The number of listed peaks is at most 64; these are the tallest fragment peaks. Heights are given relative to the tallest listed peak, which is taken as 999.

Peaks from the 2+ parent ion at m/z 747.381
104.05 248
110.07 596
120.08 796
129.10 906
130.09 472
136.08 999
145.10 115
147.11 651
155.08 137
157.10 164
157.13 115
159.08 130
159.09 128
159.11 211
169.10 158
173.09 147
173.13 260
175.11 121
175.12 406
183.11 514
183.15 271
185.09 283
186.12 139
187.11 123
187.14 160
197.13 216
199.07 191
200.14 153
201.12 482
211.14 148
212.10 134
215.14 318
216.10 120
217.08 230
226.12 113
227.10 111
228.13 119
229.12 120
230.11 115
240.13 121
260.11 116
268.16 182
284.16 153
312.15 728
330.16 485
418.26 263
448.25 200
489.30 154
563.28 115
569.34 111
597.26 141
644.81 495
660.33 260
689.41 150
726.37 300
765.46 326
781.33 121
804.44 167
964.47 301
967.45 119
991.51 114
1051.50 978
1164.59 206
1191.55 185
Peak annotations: 129.10 is y1-H2O | 130.09 is y1-NH3 | 147.11 is y1 | 173.13 is a2 | 183.11 is b2-H2O | 201.12 is b2 | 212.10 is internal ASA-H2O | 230.11 is internal ASA | 312.15 is b3-H2O | 330.16 is b3 | 418.26 is y4 | 489.30 is y5 | 689.41 is y7 | 804.44 is y8 | 964.47 is y9 | 1051.50 is y10 | 1164.59 is y11
Ranking:
  LSEISC[Carbamidomethyl]DSLASALK, probability 99%
Modified residues: carbamidomethylation on C6 | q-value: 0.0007 | Measured neutral mass: 1492.747 Da | Peptide ends: one end was not made by the enzyme | Order taken from the database: L1-S2, S8-L9, S11-L13

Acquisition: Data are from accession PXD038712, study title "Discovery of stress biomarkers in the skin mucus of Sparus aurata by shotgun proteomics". Derived from Sparus aurata. Experimental condition: material: skin mucus; treatment: hypoxia. Peptides were produced with trypsin as the protease. MS instrument: Q Exactive.